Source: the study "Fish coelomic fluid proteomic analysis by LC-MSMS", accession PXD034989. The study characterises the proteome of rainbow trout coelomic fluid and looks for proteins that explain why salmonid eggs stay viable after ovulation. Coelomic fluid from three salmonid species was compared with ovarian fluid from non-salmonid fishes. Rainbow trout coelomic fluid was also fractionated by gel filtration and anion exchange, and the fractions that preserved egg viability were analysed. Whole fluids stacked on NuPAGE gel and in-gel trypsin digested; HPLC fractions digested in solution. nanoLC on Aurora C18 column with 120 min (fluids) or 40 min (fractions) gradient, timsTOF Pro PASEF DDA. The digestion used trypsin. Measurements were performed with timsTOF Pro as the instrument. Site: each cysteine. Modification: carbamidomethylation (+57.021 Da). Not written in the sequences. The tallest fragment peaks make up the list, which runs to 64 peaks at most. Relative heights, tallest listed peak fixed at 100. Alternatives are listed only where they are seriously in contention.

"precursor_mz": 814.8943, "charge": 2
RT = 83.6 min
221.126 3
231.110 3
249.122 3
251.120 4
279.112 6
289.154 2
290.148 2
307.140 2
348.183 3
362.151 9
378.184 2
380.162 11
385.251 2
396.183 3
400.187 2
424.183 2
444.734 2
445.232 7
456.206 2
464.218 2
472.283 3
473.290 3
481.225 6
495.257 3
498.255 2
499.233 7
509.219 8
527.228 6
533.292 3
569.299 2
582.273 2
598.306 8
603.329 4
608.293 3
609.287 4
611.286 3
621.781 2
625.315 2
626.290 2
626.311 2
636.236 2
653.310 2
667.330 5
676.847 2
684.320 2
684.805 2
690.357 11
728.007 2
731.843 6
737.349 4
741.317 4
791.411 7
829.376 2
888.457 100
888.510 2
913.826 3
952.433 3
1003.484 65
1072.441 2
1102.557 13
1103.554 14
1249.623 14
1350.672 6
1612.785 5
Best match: MFTFVDPTSMSPLR [very high]
PTMs: none
Error: +0.1 ppm
Bond coverage: 10 of 13
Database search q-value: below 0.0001
Protein: Zona pellucida sperm-binding protein 4 (A0A673XM29)
Precursor neutral mass: 1627.774 Da
Stretches of unproven order: M1-F2, P12-R14
Annotation: 221.126 FT-CO internal, 231.110 FT-H2O internal, 249.122 FT internal, 251.120 a2, 279.112 b2, 362.151 b3-H2O, 380.162 b3, 385.251 y3, 444.734 y8^2+, 472.283 y4, 495.257 FTFV internal, 499.233 a4, 509.219 b4-H2O, 527.228 b4, 598.306 a5, 603.329 y5, 608.293 b5-H2O, 625.315 y11^2+, 626.290 b5, 667.330 y12-NH3^2+, 690.357 y6, 741.317 b6, 791.411 y7, 888.457 y8, 1003.484 y9, 1102.557 y10, 1103.554 y10 M+1, 1249.623 y11, 1350.672 y12